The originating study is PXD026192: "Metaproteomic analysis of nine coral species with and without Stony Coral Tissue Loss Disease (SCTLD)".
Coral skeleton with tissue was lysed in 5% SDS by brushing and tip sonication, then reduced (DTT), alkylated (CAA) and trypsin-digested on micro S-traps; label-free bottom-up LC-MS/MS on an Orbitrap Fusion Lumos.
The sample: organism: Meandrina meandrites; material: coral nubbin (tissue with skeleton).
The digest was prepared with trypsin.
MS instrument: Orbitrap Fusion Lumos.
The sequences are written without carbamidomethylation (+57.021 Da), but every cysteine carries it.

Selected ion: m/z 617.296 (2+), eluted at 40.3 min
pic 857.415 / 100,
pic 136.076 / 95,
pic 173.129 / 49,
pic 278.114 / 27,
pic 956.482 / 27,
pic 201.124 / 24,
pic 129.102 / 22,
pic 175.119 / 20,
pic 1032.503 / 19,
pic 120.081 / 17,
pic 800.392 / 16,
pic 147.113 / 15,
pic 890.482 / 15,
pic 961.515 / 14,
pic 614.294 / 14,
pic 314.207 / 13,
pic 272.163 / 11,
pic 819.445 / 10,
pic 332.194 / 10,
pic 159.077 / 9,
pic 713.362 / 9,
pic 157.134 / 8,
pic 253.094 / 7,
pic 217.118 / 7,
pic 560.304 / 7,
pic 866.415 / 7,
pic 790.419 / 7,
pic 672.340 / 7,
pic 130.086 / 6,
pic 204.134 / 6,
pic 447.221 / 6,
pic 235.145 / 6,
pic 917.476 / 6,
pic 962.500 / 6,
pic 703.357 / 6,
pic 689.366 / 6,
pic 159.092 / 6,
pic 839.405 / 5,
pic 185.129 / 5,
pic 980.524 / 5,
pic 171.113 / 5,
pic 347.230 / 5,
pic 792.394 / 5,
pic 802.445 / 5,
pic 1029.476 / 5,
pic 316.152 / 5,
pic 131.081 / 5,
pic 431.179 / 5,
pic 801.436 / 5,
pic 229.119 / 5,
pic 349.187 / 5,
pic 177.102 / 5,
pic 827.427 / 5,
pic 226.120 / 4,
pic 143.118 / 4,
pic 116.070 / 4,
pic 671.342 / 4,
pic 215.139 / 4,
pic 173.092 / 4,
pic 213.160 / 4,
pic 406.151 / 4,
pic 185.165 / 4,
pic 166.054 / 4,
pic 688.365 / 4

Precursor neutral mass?
The m/z less the proton mass (1.00728), all multiplied by 2, is 1232.577 Da.

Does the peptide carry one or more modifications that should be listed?
No, none.

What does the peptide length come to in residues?
Residue count: 11.

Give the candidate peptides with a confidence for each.
GGYVGSVYFER (strong)

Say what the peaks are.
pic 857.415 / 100 y7,
pic 136.076 / 95 imm(Y),
pic 173.129 / 49 none,
pic 278.114 / 27 b3,
pic 956.482 / 27 y8,
pic 201.124 / 24 none,
pic 129.102 / 22 none,
pic 175.119 / 20 y1,
pic 1032.503 / 19 none,
pic 120.081 / 17 imm(F),
pic 800.392 / 16 y6,
pic 147.113 / 15 none,
pic 890.482 / 15 none,
pic 961.515 / 14 none,
pic 614.294 / 14 y4,
pic 314.207 / 13 none,
pic 272.163 / 11 none,
pic 819.445 / 10 none,
pic 332.194 / 10 none,
pic 159.077 / 9 none,
pic 713.362 / 9 y5,
pic 157.134 / 8 none,
pic 253.094 / 7 none,
pic 217.118 / 7 none,
pic 560.304 / 7 none,
pic 866.415 / 7 none,
pic 790.419 / 7 none,
pic 672.340 / 7 none,
pic 130.086 / 6 none,
pic 204.134 / 6 none,
pic 447.221 / 6 none,
pic 235.145 / 6 none,
pic 917.476 / 6 none,
pic 962.500 / 6 none,
pic 703.357 / 6 none,
pic 689.366 / 6 none,
pic 159.092 / 6 none,
pic 839.405 / 5 y7-H2O,
pic 185.129 / 5 none,
pic 980.524 / 5 none,
pic 171.113 / 5 none,
pic 347.230 / 5 none,
pic 792.394 / 5 none,
pic 802.445 / 5 none,
pic 1029.476 / 5 none,
pic 316.152 / 5 none,
pic 131.081 / 5 none,
pic 431.179 / 5 none,
pic 801.436 / 5 none,
pic 229.119 / 5 none,
pic 349.187 / 5 none,
pic 177.102 / 5 none,
pic 827.427 / 5 none,
pic 226.120 / 4 none,
pic 143.118 / 4 none,
pic 116.070 / 4 none,
pic 671.342 / 4 none,
pic 215.139 / 4 none,
pic 173.092 / 4 none,
pic 213.160 / 4 none,
pic 406.151 / 4 none,
pic 185.165 / 4 none,
pic 166.054 / 4 none,
pic 688.365 / 4 none
Probable second peptide in the scan: SALAATEELSIK/2 at m/z 616.84, with y1 147.113, b2 159.077, b3 272.163, y3 347.230, y7 819.445, y8 890.482, y9 961.515